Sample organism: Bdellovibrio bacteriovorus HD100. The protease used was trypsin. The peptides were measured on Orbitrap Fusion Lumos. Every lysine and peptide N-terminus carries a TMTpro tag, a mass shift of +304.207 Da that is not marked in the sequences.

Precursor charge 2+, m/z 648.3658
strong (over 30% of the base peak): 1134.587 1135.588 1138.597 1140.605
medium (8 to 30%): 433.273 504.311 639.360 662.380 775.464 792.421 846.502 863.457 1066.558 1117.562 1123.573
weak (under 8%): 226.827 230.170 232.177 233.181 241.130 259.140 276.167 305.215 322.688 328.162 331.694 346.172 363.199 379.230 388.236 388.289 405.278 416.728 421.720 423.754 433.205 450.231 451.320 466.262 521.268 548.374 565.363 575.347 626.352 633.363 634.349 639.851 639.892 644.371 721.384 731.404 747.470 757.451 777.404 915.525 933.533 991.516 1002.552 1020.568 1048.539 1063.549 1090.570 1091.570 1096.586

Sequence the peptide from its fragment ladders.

Precursor (2+) at m/z 648.3658: neutral mass 1294.717 Da.

From a start of water plus a proton (19.018), the y ions read from the C-terminal end:
y2 276.167: +257.149 = possibly R + T
y3 363.199: +87.032 = S
y4 450.231: +87.032 = S
y5 521.268: +71.037 = A
y6 634.349: +113.081 = L/I
y7 721.384: +87.035 = S
y8 792.421: +71.037 = A
y9 863.457: +71.036 = A
Whole peptide (MH+) minus the last y ion: 432.27 = Q with the terminal +304.21

b ions, from the N-terminus, starting at a proton (1.007):
b1 433.273: +432.266 = Q with the terminal +304.21
b2 504.311: +71.038 = A
b3 575.347: +71.036 = A
b4 662.380: +87.033 = S
b5 775.464: +113.084 = L/I
b6 846.502: +71.038 = A
b7 933.533: +87.031 = S
b8 1020.568: +87.035 = S
Spacing between the final b ion and MH+ minus water: 257.15 = possibly R + T

Combined: QAASLASS[gap 257.149]. These steps give only the mass of each gap. L is written for L/I.

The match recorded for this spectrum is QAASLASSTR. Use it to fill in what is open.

TR weighs 257.149, for the gap of 257.149.
Total: 1294.717 Da calculated, 1294.717 Da from the precursor.

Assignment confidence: 99%
Fragment ions: y2 (276.17), y3 (363.20), y4 (450.23), y5 (521.27), y6 (634.35), y7 (721.38), y8 (792.42), y9 (863.46), b1 (433.27), b2 (504.31), b3 (575.35), b4 (662.38), b5 (775.46), b6 (846.50), b7 (933.53), b8 (1020.57), y2-NH3 (259.14), y3-NH3 (346.17), y4-NH3 (433.21), b4-H2O (644.37), b5-H2O (757.45), b7-H2O (915.53), b8-H2O (1002.55), a1 (405.28), a5 (747.47), p-H2O++ (639.36), p-NH3++ (639.85), cleaved tag (305.22)